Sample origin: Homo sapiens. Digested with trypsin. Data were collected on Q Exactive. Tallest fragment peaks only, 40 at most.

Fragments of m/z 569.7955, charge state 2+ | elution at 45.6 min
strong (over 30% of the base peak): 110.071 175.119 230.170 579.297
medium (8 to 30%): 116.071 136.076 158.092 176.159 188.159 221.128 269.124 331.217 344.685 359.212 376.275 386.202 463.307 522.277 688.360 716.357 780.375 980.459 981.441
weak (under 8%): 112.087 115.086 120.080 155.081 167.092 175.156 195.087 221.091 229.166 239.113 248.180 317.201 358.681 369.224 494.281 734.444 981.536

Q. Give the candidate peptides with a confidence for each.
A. (tmt)-EYGHTFR
Confidence: fairly high, 95%
Alternative assignments: none close

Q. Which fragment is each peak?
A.
110.07 → immonium H
112.09 → immonium R-NH3
120.08 → immonium F
136.08 → immonium Y
158.09 → y1-NH3
175.12 → y1
230.17 → intact tag
331.22 → a1
358.68 → b4(2+)
359.21 → b1
494.28 → a2
522.28 → b2
579.30 → b3
688.36 → a4
716.36 → b4
780.38 → y6